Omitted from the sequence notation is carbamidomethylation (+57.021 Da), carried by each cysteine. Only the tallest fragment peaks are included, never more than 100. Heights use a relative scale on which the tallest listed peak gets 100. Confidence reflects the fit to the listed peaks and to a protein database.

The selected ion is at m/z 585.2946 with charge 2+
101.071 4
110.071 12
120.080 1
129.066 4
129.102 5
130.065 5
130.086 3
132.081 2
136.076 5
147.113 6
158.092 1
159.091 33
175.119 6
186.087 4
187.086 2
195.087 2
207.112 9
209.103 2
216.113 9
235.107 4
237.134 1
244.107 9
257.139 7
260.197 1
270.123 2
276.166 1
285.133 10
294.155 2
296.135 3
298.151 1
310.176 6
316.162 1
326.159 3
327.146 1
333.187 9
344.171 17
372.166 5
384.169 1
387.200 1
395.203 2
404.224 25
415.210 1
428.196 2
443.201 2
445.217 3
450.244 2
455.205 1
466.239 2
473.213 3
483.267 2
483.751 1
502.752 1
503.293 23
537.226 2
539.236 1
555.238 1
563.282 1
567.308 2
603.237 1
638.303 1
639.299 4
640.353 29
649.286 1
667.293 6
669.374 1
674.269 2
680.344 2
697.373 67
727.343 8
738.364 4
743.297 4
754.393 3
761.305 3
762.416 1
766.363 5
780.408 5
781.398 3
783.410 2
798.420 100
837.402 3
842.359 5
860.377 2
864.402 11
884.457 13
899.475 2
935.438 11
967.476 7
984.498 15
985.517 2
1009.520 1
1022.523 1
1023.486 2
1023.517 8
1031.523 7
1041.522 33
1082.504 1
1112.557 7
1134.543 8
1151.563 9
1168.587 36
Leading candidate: GAGWTGHVAGTR, 99%
Modified residues: none; Precursor mass error: +0.8 ppm; Explained intensity: 67%; Bond coverage: 11 of 11; Order taken from the database: none
Fragment annotation:
* 101.071 = a2
* 110.071 = immonium H
* 129.066 = b2
* 158.092 = a3
* 159.091 = immonium W
* 175.119 = y1
* 186.087 = b3
* 195.087 = internal GH
* 216.113 = internal GW-CO
* 237.134 = internal HV
* 244.107 = internal GW
* 276.166 = y2
* 294.155 = internal GHV
* 296.135 = internal TGH
* 316.162 = y3-NH3
* 333.187 = y3
* 344.171 = a4
* 372.166 = b4
* 387.200 = y4-NH3
* 395.203 = internal TGHV
* 404.224 = y4
* 445.217 = a5
* 455.205 = b5-H2O
* 473.213 = b5
* 483.751 = y9-H2O++
* 503.293 = y5
* 639.299 = a7
* 640.353 = y6
* 649.286 = b7-H2O
* 667.293 = b7
* 680.344 = y7-NH3
* 697.373 = y7
* 738.364 = a8
* 766.363 = b8
* 780.408 = y8-H2O
* 781.398 = y8-NH3
* 798.420 = y8
* 837.402 = b9
* 967.476 = y9-NH3
* 984.498 = y9
* 1023.517 = y10-H2O
* 1041.522 = y10
* 1112.557 = y11

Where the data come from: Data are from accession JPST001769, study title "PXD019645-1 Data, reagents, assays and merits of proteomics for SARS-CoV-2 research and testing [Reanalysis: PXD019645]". Proteolysis: trypsin. The spectra were recorded on Orbitrap Fusion Lumos.